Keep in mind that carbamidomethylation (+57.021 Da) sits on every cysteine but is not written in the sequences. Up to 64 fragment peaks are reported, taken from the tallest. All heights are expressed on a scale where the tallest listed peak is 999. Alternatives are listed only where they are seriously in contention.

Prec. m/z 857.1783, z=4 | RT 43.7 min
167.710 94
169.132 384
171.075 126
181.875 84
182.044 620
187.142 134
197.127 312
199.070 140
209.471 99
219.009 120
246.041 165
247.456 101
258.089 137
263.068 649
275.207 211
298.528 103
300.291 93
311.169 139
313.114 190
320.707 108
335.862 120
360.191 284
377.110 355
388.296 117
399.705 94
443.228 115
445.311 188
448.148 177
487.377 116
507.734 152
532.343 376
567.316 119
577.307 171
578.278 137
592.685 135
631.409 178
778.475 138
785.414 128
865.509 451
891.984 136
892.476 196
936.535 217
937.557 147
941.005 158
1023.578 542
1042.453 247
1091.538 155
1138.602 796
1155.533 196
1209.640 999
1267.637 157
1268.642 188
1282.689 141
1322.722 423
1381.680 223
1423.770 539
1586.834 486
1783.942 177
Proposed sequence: DM[Oxidation]NAGSVHTLIMSGVNPVYTLADSASFVSGLKK (99%)
Modifications: oxidation on M2 | Chemical formula: C149H241N39O49S2 | Calculated mass: 3424.7007 Da | Intensity explained: 65% | Bond coverage: 18 of 32 | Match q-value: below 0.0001 | Source protein: 4Fe-4S ferredoxin, iron-sulfur binding domain protein (Fjoh_1635, A5FJF2) | Taxon: Flavobacterium johnsoniae | Measured neutral mass: 3424.684 Da
Ion assignments: y12 = 1209.64 | y11 = 1138.60 | b2 = 263.07 | y10 = 1023.58 | y14 = 1423.77 | y15 = 1586.83 | y8 = 865.51 | y13 = 1322.72 | int. PV-CO = 169.13 | y5 = 532.34 | b3 = 377.11 | int. PV = 197.13 | int. PVY = 360.19 | b10 = 1042.45 | y2 = 275.21 | b11 = 1155.53 | b3-CH4SO = 313.11 | y4 = 445.31 | y6 = 631.41 | b4 = 448.15 | b11-CH4SO = 1091.54 | b2-CH4SO = 199.07 | int. VNP = 311.17 | y7 = 778.48 | b11(2+) = 578.28 | y17(2+) = 891.98 | y15-NH3(2+) = 785.41

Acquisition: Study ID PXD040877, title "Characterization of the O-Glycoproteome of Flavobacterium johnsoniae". The sample under study is from Flavobacterium johnsoniae UW101. Conditions of this sample: strain: UW101; material: soluble fraction; extract: SDS-PAGE gel bands, trypsin digest. Digested with trypsin. The measurements were made on Orbitrap Fusion Lumos.